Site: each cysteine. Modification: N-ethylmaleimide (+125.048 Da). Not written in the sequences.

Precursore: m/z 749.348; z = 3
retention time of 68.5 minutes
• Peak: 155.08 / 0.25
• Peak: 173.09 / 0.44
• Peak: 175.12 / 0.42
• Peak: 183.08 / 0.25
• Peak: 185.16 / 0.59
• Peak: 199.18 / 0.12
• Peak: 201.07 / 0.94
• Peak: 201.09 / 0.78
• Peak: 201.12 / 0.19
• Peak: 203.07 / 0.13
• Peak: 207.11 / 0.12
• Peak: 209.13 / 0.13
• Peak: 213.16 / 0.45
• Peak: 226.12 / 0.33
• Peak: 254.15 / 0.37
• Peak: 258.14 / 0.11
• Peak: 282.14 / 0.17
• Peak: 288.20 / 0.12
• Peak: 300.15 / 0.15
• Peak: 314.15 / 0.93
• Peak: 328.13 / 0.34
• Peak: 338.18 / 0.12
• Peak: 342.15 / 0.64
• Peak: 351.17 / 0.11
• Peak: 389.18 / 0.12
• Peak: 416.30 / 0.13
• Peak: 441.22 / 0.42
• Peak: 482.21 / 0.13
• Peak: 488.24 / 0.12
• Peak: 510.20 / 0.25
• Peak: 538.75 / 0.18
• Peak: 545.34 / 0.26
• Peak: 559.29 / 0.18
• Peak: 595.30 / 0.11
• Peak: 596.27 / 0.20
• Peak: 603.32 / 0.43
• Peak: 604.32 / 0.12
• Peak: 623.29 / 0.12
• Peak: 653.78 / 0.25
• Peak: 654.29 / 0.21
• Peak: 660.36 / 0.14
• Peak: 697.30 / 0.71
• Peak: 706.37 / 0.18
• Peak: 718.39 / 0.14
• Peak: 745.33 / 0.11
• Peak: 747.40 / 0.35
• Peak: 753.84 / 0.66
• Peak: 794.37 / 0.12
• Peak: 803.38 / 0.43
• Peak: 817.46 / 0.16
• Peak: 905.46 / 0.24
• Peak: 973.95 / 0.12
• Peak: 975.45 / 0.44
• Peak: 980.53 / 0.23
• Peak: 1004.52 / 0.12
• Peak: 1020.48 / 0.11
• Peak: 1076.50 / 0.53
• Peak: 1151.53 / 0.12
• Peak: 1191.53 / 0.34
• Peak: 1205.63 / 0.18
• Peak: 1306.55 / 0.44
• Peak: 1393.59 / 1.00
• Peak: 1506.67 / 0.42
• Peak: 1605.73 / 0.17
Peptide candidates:
1) EAVCIVLSDDTCSDEKIR [near certain]
PTMs: only the fixed ones | Chemical formula: C93H152N24O36S2 | Cleavages seen: 15 of 17 | Protein's organism: Rattus norvegicus | Measured neutral mass: 2245.022 Da
Labelled peaks:
ion	m/z
y1+	175.12
y2+	288.20
y3+	416.30
y4+	545.34
y5+	660.36
y6+	747.40
y7+	975.45
y7++	488.24
y8+	1076.50
y8++	538.75
y9+	1191.53
y9++	596.27
y10+	1306.55
y10++	653.78
y11+	1393.59
y11++	697.30
y12+	1506.67
y12++	753.84
y13+	1605.73
y13++	803.38
y15++	973.95
b2+	201.09
b3+	300.15
y12-NH3++	745.33
y13-H2O++	794.37
b2-H2O+	183.08
b3-H2O+	282.14
b4-H2O+	510.20
b5-H2O+	623.29
a2+	173.09
int. IV-CO	185.16
int. LS	201.12
int. SD	203.07
int. IV	213.16
int. EK	258.14
int. CI-CO	314.15
int. VC	328.13
int. CI	342.15
int. VCI	441.22
Probably mixed in: AGYPQYVSEILEK [z=2] - b4+ 389.18, y6+ 718.39, y7+ 817.46, y8+ 980.53, y10+ 1205.63

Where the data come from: The sample originates from Rattus norvegicus. Recorded for this sample: material: cardiac mitochondria; treatment: ex vivo ischemia-reperfusion; medium: hyperglycemic Krebs-Henseleit buffer. The proteins underwent trypsin digestion. Mass spectrometer used: Q Exactive HF.